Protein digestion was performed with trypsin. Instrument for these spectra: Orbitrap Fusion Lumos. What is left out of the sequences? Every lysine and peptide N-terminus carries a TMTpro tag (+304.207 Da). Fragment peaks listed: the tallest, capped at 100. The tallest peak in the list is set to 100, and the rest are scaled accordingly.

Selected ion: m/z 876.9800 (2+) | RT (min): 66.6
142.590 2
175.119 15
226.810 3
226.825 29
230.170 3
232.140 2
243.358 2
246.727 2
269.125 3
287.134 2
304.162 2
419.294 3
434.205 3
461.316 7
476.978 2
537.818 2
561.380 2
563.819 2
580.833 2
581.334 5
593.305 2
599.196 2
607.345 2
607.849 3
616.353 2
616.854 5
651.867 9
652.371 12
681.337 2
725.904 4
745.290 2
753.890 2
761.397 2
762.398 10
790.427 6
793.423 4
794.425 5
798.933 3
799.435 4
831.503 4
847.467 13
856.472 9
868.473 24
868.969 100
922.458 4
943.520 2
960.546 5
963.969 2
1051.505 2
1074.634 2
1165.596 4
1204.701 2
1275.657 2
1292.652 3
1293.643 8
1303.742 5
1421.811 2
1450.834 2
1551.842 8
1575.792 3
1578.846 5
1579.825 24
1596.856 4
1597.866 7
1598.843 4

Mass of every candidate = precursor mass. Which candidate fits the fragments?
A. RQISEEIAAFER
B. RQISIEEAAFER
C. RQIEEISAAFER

C - RQIEEISAAFER. The b and y ion matches total 10 for A, 10 for B and 14 for C.

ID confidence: confident
Peak identities:
* 868.47 = precursor-NH3 2+
* 175.12 = y1
* 652.37 = b9 2+ isotope
* 651.87 = b9 2+
* 461.32 = b1
* 1578.85 = b11
* 960.55 = b5
* 793.42 = y7
* 922.46 = y8
* 831.50 = b4
* 434.21 = y3-NH3
* 607.85 = b8-H2O 2+ isotope
* 1292.65 = y11
* 607.35 = b8-H2O 2+
* 943.52 = b5-NH3
* 616.35 = b8 2+
* 593.31 = y5
* 304.16 = y2
* 580.83 = b7 2+
* 287.13 = y2-NH3
* 1051.51 = y9
* 561.38 = a2